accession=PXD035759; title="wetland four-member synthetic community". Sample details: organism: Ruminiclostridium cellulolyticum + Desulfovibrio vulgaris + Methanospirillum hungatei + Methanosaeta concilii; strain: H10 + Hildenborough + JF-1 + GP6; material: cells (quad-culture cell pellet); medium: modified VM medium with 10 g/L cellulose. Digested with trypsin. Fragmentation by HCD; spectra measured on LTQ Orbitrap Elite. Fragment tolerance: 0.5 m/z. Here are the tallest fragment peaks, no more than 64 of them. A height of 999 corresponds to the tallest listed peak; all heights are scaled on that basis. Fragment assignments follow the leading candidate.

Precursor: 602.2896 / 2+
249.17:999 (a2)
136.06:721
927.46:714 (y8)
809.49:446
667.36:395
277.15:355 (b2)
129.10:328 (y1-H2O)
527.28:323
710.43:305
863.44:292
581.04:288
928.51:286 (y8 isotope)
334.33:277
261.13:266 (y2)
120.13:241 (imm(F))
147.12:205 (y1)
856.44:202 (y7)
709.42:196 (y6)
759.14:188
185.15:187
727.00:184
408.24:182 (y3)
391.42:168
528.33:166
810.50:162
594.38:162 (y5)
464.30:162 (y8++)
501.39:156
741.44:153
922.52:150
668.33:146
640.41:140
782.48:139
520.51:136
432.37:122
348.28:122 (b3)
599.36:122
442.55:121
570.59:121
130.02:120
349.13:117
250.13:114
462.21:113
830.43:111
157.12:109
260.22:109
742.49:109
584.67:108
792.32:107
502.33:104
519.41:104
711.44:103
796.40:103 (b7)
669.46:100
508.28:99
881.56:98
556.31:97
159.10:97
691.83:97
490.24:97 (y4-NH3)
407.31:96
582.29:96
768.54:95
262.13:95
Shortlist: {"YLAM[Oxidation]DSVFNK": "confident"}
Mods: oxidation on M4
Calculated monoisotopic mass: 1202.5642 Da
Error: +0.4 ppm
Matched intensity: 37%
Bonds covered: 7 of 9
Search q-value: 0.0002
Protein's organism: Ruminiclostridium cellulolyticum
Stretches of unproven order: Y1-L2, S6-V7